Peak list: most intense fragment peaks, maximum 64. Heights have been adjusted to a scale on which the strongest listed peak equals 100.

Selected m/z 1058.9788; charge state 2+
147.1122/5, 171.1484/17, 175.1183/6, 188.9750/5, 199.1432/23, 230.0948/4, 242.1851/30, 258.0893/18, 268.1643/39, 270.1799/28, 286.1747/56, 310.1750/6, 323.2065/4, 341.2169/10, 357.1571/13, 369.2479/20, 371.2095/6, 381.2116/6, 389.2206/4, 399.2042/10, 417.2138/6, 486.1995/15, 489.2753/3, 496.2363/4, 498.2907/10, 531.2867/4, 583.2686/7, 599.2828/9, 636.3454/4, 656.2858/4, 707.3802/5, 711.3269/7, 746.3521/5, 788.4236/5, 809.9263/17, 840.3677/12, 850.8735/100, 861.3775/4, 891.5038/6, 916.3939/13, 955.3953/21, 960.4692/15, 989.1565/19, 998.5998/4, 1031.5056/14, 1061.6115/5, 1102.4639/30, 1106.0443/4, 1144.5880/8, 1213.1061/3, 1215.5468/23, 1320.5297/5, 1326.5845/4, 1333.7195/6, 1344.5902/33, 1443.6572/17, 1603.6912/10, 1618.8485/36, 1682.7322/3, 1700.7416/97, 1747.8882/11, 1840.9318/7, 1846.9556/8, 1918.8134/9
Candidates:
  VVSMPC(cam)VELFDEQSDAYK, probability 99%
Elemental formula: C92H141N21O32S2
Monoisotopic mass: 2115.9493 Da
Precursor mass error: -2.9 ppm
Intensity explained: 67%
Cleavages seen: 16 of 17
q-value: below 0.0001
Observed mass: 2115.943 Da
Residues the ladder does not order: none
Ions assigned:
* 147.1122 = y1+
* 171.1484 = a2+
* 199.1432 = b2+
* 230.0948 = int(PC(cam)-CO)
* 258.0893 = int(PC(cam))
* 268.1643 = b3-H2O+
* 286.1747 = b3+
* 310.1750 = y2+
* 357.1571 = int(PC(cam)V)
* 381.2116 = y3+
* 389.2206 = a4+
* 399.2042 = b4-H2O+
* 417.2138 = b4+
* 486.1995 = int(PC(cam)VE)
* 496.2363 = y4+
* 583.2686 = y5+
* 599.2828 = int(PC(cam)VEL)
* 656.2858 = b6-H2O+
* 711.3269 = y6+
* 746.3521 = int(PC(cam)VELF)
* 840.3677 = y7+
* 850.8735 = y14++
* 916.3939 = y15++
* 955.3953 = y8+
* 1102.4639 = y9+
* 1215.5468 = y10+
* 1326.5845 = y11-H2O+
* 1344.5902 = y11+
* 1443.6572 = y12+
* 1603.6912 = y13+
* 1682.7322 = y14-H2O+
* 1700.7416 = y14+
* 1918.8134 = y16+

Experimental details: Sample conditions: organism: Synechococcus; treatment: cyanophage infection. Digestion: trypsin. Note that the data were acquired on Q Exactive with HCD fragmentation.